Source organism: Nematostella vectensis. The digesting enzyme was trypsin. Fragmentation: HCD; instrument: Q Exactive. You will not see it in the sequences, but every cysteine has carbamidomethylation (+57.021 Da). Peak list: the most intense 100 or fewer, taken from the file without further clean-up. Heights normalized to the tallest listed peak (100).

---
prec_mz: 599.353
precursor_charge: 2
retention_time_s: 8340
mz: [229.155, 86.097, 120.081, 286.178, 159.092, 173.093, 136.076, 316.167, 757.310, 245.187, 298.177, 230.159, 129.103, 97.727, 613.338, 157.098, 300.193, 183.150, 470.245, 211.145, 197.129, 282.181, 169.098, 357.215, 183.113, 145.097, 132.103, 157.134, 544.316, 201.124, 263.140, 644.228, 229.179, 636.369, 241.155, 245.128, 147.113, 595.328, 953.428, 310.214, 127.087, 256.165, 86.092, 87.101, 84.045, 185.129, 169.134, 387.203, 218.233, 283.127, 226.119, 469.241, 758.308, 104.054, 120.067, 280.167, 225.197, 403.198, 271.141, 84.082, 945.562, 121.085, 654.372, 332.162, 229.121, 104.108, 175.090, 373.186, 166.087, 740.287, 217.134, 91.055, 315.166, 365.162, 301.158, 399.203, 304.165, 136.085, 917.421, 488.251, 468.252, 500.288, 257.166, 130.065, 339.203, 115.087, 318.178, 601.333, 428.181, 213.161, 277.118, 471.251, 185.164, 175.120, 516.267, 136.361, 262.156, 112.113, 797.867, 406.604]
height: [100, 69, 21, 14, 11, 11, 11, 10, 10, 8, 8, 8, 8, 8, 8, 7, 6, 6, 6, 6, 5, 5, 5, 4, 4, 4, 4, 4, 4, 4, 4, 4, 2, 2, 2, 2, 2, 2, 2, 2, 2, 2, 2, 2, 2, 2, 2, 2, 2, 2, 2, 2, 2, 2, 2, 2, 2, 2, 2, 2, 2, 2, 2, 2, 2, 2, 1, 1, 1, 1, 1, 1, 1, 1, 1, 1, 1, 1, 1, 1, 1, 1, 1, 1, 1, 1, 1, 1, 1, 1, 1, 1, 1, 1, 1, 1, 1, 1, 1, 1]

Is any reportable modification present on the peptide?
No.

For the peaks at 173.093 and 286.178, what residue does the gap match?
The gap is 113.085, which matches leucine or isoleucine (L/I), residue mass 113.084.

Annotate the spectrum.
132.103 y1
229.155 y2
300.193 y3
544.316 y5
173.093 b2
286.178 b3
357.215 b4
211.145 y2-H2O
282.181 y3-H2O
613.338 y6-H2O
339.203 b4-H2O
636.369 b7-H2O
145.097 a2
157.134 internal-AL-CO
169.098 internal-AP
183.113 internal-LS-H2O
185.129 internal-AL
201.124 internal-LS
217.134 internal-PF-CO
245.128 internal-PF
256.165 internal-ALA
280.167 internal-PLS-H2O
298.177 internal-PLS
316.167 internal-PFA
332.162 internal-SPF
403.198 internal-SPFA
86.097 imm L/I
120.081 imm F
87.101 imm L/I M+1
121.085 imm F M+1
230.159 y2 M+1

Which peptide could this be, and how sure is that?
TALAPLSPFAPL, confident

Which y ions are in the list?
y1, y2, y3 and y5.

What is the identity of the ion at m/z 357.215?
The ion b4 gives the peak at m/z 357.215; it corresponds to the first 4 residues (TALA), charge 1+.